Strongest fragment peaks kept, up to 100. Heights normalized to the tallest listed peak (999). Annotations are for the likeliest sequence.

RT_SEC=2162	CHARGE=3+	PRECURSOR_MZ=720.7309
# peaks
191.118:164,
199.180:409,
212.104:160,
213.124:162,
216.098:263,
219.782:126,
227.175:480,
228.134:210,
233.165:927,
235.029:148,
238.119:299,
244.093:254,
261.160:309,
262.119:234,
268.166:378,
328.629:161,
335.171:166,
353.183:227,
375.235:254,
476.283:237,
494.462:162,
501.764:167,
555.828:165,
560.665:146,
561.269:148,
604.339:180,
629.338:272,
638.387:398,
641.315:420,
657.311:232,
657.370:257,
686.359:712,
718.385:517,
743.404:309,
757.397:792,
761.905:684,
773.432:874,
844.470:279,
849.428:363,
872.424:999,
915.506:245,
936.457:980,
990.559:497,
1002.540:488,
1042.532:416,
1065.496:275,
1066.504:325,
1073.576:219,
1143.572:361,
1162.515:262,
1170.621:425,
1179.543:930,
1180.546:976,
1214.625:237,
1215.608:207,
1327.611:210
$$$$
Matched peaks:
m/z 773.432: y6
m/z 844.470: y7
m/z 915.506: y8
m/z 1002.540: y9
m/z 1073.576: y10
m/z 1170.621: y11
m/z 761.905: y15 2+
m/z 638.387: b6
m/z 990.559: b10
m/z 268.166: int(PVA)
m/z 353.183: int(APPS)
Putative peptide: KLEPVAPPSAPASAAPFKPER, probability 90%
Modified residues: none
Monoisotopic mass: 2159.1739 Da
Share of listed intensity explained: 23%
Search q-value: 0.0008
Organism: Chlorobaculum tepidum
Order not shown by the fragments: K1-A6, P7-A10, P16-R21

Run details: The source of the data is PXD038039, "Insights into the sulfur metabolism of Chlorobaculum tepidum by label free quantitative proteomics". Source species: Chlorobaculum tepidum TLS. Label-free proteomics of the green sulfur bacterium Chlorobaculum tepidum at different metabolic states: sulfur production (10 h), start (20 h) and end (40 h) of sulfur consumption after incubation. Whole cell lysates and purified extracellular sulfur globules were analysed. Protease: trypsin. Fragmented by HCD.